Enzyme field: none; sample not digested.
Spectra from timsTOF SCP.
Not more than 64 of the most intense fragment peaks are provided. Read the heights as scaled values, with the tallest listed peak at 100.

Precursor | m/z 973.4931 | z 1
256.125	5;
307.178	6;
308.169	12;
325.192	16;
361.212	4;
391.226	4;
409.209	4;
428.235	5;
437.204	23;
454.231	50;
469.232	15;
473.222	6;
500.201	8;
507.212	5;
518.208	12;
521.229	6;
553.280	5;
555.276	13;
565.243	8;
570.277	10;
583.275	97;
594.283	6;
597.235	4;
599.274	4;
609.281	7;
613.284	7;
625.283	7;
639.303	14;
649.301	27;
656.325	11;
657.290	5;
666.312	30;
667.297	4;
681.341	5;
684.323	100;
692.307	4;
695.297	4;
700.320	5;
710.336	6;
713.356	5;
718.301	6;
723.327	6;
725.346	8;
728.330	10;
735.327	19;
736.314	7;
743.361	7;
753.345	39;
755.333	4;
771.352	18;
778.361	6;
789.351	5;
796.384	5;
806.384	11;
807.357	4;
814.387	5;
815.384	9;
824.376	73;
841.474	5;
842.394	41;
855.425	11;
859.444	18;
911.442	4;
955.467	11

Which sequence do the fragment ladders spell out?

For precursor m/z 973.4931 and charge 1+: neutral mass 972.486 Da.

We read the b series from the N-terminus, starting from a proton (1.007):
b ion 325.192: +324.185 = a gap that this step does not resolve
b ion 454.231: +129.039 = E
b ion 583.275: +129.044 = E
b ion 684.323: +101.048 = T
b ion 771.352: +87.029 = S
b ion 842.394: +71.042 = A
How far from the last b ion to MH+ minus water? 113.09 = L/I

Putting the steps together: [gap 324.185]EETSAL. This is not a full sequence. L stands for leucine or isoleucine, which have the same mass.

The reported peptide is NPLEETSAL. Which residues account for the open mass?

324.185 = NPL (calculated 324.180)
The whole peptide comes to 972.476 Da, against 972.486 measured.

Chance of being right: 0.99
Labelled peaks: 325.19 b3; 437.20 b4-NH3; 454.23 b4; 469.23 int. PLEE; 473.22 int. LEET; 555.28 a5; 570.28 int. PLEET; 583.28 b5; 649.30 y6; 656.33 a6; 666.31 b6-H2O; 667.30 b6-NH3; 684.32 b6; 743.36 a7; 753.35 b7-H2O; 771.35 b7; 814.39 a8; 824.38 b8-H2O; 842.39 b8; 859.44 y8